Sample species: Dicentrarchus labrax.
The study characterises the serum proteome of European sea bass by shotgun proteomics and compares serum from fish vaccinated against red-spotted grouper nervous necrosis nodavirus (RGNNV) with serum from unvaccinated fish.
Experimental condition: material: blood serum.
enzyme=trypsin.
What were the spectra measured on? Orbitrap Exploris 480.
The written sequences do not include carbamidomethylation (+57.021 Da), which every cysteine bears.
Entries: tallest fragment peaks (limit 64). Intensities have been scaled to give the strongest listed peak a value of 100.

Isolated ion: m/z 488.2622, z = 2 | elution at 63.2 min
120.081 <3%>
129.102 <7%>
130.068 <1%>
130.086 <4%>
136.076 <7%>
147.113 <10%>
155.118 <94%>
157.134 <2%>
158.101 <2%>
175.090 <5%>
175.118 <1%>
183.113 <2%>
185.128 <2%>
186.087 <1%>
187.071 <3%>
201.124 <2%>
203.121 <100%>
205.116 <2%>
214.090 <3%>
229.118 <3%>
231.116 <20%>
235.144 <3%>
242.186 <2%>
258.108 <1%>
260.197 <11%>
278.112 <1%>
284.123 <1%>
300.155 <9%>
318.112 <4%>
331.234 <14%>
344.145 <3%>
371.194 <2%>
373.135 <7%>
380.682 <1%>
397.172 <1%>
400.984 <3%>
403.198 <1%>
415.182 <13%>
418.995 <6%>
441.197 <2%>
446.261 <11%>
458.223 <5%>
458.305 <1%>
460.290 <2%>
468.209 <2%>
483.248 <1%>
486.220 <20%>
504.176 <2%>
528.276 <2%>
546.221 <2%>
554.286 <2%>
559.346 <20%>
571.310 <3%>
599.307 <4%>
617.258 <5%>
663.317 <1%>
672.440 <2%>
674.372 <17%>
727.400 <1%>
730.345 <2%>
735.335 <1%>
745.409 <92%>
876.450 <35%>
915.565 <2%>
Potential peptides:
1. VMADIDALK 99%
PTMs: none
Theoretical neutral mass: 974.5107 Da
Explained intensity: 65%
Backbone bonds with an ion: 8 of 8
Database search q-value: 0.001
Source protein: Apolipoprotein A-I (LOC127362115, A0A8P4GDQ8)
Protein positions: 106-114
Precursor neutral mass: 974.510 Da
Peak annotations:
  147.113 y1
  260.197 y2
  331.234 y3
  446.261 y4
  559.346 y5
  674.372 y6
  745.409 y7
  876.450 y8
  231.116 b2
  129.102 y1-H2O
  130.086 y1-NH3
  242.186 y2-H2O
  727.400 y7-H2O
  203.121 a2
  157.134 internal AL-CO
  185.128 internal AL
  187.071 internal AD
  201.124 internal DI-CO
  229.118 internal DI
  300.155 internal ADI
  318.112 internal MAD
  344.145 internal DID
  415.182 internal ADID